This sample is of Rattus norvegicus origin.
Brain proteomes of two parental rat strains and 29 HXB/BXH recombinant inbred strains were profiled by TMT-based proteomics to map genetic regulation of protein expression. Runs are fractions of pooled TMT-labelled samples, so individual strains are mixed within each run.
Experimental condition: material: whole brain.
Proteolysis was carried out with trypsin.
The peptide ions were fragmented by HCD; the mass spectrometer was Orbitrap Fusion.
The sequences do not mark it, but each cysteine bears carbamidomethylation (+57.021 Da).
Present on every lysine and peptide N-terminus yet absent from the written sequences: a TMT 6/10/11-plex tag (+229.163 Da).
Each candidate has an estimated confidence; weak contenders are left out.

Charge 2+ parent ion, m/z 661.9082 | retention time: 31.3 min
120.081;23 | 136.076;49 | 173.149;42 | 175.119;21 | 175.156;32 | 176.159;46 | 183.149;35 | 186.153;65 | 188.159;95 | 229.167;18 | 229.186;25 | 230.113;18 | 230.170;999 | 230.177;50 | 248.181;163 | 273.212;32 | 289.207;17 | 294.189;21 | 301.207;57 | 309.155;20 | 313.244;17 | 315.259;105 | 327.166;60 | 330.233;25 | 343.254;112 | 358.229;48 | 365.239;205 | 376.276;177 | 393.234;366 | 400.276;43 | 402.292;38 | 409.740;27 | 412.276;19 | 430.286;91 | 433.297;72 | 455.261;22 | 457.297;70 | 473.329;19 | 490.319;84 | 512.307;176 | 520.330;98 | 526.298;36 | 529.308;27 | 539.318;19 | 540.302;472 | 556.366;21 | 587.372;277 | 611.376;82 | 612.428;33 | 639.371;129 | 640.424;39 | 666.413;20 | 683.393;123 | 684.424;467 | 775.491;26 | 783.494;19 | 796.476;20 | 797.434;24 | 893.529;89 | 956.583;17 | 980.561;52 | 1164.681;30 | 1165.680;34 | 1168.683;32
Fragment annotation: whole tag 230.170; y1 376.276; y4 683.393; b1 343.254; a1 315.259; y3 520.330; b2 430.286; y6 893.529; y2 433.297; y7 980.561; Y immonium 136.076; b4 640.424; a2 402.292; a4 612.428; y5 796.476; b2-H2O 412.276
Best match: LSPIYSGK [99%]
Mods: only the fixed ones
Molecular formula: C56[13C]8H105N11[15N]2O16
Explained intensity: 37%
Bonds covered: 7 of 7
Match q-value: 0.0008
Protein's organism: Rattus norvegicus
Measured neutral mass: 1321.802 Da